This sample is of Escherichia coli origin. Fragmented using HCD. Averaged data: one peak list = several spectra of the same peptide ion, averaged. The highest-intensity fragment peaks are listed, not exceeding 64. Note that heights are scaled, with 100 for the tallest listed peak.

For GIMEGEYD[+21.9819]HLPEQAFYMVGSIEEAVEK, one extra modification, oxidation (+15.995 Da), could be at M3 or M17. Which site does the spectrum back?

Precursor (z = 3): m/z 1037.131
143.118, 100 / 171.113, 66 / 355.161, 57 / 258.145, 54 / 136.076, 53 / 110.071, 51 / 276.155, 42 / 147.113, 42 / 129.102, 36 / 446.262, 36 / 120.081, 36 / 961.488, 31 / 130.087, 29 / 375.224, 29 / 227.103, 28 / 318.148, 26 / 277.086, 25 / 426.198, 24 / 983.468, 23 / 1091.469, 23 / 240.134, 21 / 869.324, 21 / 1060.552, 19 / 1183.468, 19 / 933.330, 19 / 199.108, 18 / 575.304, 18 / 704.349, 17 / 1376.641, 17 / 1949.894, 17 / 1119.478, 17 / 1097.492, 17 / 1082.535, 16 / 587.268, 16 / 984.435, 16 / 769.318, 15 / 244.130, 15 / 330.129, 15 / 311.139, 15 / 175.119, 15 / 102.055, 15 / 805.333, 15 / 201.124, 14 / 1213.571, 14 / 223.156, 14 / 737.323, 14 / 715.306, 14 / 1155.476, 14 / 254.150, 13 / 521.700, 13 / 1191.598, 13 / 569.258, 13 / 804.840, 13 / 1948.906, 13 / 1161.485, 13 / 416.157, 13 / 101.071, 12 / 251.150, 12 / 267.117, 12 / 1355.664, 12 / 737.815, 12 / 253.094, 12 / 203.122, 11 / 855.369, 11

GIM[+15.9949]EGEYD[+21.9819]HLPEQAFYMVGSIEEAVEK, modified at M3. b3 at 318.148, b8 at 933.330 and b10 at 1183.468: consistent with M3, not with M17.

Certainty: firm
Annotation:
| m/z | ion |
|---|---|
| 101.071 | Imm-Q |
| 102.055 | Imm-E |
| 110.071 | Imm-H |
| 120.081 | Imm-F |
| 129.102 | y1-H2O |
| 130.087 | y1-NH3 |
| 136.076 | Imm-Y |
| 143.118 | a2 |
| 147.113 | y1 |
| 171.113 | b2 |
| 199.108 | int. PE-CO |
| 201.124 | int. SI |
| 223.156 | int. HL-CO |
| 227.103 | int. PE |
| 244.130 | int. VGS |
| 251.150 | int. HL |
| 254.150 | b3-CH4SO |
| 258.145 | y2-H2O |
| 276.155 | y2 |
| 277.086 | int. M[+15.9949]E |
| 311.139 | int. FY |
| 318.148 | b3 |
| 330.129 | int. EEA |
| 355.161 | int. PEQ |
| 375.224 | y3 |
| 426.198 | int. PEQA |
| 446.262 | y4 |
| 569.258 | b6-CH4SO |
| 575.304 | y5 |
| 704.349 | y6 |
| 769.318 | b13 2+ |
| 804.840 | b14 2+ |
| 805.333 | b14 2+ iso1 |
| 869.324 | b8-CH4SO |
| 933.330 | b8 |
| 961.488 | y9 |
| 1060.552 | y10 |
| 1119.478 | b10-CH4SO |
| 1155.476 | a10 |
| 1183.468 | b10 |
| 1191.598 | y11 |